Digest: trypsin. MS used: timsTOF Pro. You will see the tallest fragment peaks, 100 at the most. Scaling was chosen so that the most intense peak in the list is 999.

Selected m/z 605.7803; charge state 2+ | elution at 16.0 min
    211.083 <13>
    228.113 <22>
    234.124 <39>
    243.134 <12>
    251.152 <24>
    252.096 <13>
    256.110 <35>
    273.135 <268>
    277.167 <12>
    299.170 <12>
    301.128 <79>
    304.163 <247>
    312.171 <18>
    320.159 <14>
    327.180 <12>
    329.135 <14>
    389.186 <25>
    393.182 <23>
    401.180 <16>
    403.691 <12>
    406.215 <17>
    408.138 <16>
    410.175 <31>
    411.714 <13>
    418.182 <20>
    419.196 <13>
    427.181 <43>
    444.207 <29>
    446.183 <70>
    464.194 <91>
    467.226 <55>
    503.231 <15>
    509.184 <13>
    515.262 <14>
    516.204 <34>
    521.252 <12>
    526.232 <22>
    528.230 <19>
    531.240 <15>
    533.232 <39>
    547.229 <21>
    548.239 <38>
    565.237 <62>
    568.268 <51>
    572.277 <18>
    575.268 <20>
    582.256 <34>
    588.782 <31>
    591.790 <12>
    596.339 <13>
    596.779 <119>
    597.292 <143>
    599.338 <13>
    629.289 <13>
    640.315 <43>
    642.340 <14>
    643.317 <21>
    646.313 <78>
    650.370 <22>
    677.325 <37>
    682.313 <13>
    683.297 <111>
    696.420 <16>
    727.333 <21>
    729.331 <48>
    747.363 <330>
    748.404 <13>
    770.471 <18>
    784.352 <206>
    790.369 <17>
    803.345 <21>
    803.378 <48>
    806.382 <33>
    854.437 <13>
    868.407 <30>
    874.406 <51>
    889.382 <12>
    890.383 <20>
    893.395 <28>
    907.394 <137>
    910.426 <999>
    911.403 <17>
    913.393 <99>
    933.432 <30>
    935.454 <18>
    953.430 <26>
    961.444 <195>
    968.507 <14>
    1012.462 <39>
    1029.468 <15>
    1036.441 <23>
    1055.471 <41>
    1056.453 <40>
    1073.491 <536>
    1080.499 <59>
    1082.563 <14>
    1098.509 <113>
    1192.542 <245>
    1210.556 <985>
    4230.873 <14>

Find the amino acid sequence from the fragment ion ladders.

Precursor (2+) at m/z 605.7803: neutral mass 1209.546 Da.

y ladder as read from the C-terminus, with water plus a proton (19.018) as the base:
y2 304.163: +285.145 = a gap that may be E + R, or V + W (this step gives no order)
y4 533.232: +229.069 = a gap that may be D + N (this step gives no order)
y5 646.313: +113.081 = L/I
y6 747.363: +101.050 = T
y7 910.426: +163.063 = Y
y8 1073.491: +163.065 = Y
Going from the last y ion to the whole peptide (MH+): 137.06 = H

b-ion series, N-terminus onward, starting at 1.007 (a proton):
b2 301.128: +300.121 = a gap that may be H + Y, or N + W (this step gives no order)
b3 464.194: +163.066 = Y
b4 565.237: +101.043 = T
b? 907.394: +342.157 = residues left unassigned
b? 1036.441: +129.047 = E
Step from the final b ion to the whole peptide (MH+ - H2O): 156.10 = R

These steps get as far as HYYTL[229.069]ER, leaving the gaps open. Any L could be I.

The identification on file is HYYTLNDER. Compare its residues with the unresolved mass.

ND accounts for the 229.069 gap (calc. 229.070).
Peptide mass: 1209.541 Da (calculated).

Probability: 99%
Marked peaks: 304.163 (y2), 533.232 (y4), 646.313 (y5), 747.363 (y6), 910.426 (y7), 1073.491 (y8), 301.128 (b2), 464.194 (b3), 565.237 (b4), 907.394 (b7), 1036.441 (b8), 401.180 (y3-H2O), 516.204 (y4-NH3), 629.289 (y5-NH3), 893.395 (y7-NH3), 1055.471 (y8-H2O), 1056.453 (y8-NH3), 446.183 (b3-H2O), 547.229 (b4-H2O), 889.382 (b7-H2O), 273.135 (a2), 596.779 (parent-H2O²⁺), 1210.556 (parent), 444.207 (int(TLND))